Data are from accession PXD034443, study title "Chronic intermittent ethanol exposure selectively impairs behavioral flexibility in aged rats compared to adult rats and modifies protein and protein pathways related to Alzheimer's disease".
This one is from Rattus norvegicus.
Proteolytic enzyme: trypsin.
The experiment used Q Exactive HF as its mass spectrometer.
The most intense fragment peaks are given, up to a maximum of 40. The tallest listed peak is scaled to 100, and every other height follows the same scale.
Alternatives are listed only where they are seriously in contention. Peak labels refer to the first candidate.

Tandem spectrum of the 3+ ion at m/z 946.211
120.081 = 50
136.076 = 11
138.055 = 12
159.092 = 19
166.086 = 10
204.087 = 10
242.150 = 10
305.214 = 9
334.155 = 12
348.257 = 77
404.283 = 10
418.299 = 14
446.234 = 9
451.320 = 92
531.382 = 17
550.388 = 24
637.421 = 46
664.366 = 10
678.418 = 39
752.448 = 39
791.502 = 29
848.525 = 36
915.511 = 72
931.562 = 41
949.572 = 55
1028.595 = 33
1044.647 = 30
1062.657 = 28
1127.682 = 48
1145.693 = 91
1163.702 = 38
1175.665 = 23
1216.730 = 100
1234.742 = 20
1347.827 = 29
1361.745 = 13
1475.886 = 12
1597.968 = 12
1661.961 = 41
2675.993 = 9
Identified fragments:
ion	m/z
immonium F	120.081
immonium Y	136.076
immonium W	159.092
internal-LQ	242.150
tag ion	305.214
internal-WF	334.155
b1	418.299
y1	451.320
b2	531.382
y2	550.388
y3	637.421
b3	678.418
y4	752.448
b4	791.502
b5	848.525
y5	915.511
b6-18	931.562
b6	949.572
y6	1028.595
b7-18	1044.647
b7	1062.657
b8-18	1145.693
b8	1163.702
y7	1175.665
b9-18	1216.730
b9	1234.742
b10	1347.827
y8	1361.745
b11	1475.886
b12-64	1597.968
b12	1661.961
Potential peptides: {"[+304.2071]-IIM[+15.9949]IGTLTALQWFIYDSVK[+304.2071]": "99%"}
Modifications: a TMTpro tag on the N-terminus, oxidation on M3 and a TMTpro tag on K19; Monoisotopic mass: 2835.6106 Da; Backbone bonds with an ion: 18 of 18; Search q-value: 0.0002; Source protein: Solute carrier family 25 member 3 (Slc25a3, P16036); Species: Rattus norvegicus; Observed mass: 2835.611 Da; Residues the ladder does not order: none